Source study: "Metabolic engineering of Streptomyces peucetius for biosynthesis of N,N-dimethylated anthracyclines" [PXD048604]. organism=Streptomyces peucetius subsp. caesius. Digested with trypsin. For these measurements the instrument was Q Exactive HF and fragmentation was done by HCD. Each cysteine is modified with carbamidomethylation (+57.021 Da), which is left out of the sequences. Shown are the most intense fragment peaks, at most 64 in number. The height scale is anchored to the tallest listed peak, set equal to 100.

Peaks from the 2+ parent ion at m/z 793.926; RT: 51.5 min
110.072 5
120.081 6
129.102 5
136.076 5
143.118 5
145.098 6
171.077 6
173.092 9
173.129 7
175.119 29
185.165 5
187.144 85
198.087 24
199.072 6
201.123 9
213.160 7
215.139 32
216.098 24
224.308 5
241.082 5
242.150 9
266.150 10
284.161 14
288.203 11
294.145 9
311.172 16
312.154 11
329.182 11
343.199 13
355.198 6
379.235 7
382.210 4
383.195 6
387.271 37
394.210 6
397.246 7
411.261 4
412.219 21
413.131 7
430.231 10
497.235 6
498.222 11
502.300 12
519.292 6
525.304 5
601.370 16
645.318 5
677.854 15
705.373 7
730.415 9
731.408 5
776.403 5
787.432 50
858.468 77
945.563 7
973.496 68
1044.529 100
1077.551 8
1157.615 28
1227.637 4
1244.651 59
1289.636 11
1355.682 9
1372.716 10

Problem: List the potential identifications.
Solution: TLQSLADAGEVDVLR
Chance of being right: 0.99
Not ruled out: n/a

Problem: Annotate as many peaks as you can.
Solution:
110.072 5 ?
120.081 6 ?
129.102 5 ?
136.076 5 ?
143.118 5 ?
145.098 6 ?
171.077 6 ?
173.092 9 ?
173.129 7 SL-CO internal
175.119 29 y1
185.165 5 VL-CO internal
187.144 85 a2
198.087 24 QS-H2O internal
199.072 6 ?
201.123 9 SL internal
213.160 7 VL internal
215.139 32 b2
216.098 24 QS internal
224.308 5 ?
241.082 5 ?
242.150 9 LQ internal
266.150 10 ?
284.161 14 ?
288.203 11 y2
294.145 9 ?
311.172 16 LQS-H2O internal
312.154 11 ?
329.182 11 LQS internal
343.199 13 b3
355.198 6 ?
379.235 7 ?
382.210 4 ?
383.195 6 ?
387.271 37 y3
394.210 6 ?
397.246 7 ?
411.261 4 ?
412.219 21 b4-H2O
413.131 7 ?
430.231 10 b4
497.235 6 ?
498.222 11 ?
502.300 12 y4
519.292 6 ?
525.304 5 b5-H2O
601.370 16 y5
645.318 5 ?
677.854 15 y13-H2O 2+
705.373 7 ?
730.415 9 y6
731.408 5 ?
776.403 5 ?
787.432 50 y7
858.468 77 y8
945.563 7 ?
973.496 68 y9
1044.529 100 y10
1077.551 8 ?
1157.615 28 y11
1227.637 4 ?
1244.651 59 y12
1289.636 11 ?
1355.682 9 y13-NH3
1372.716 10 y13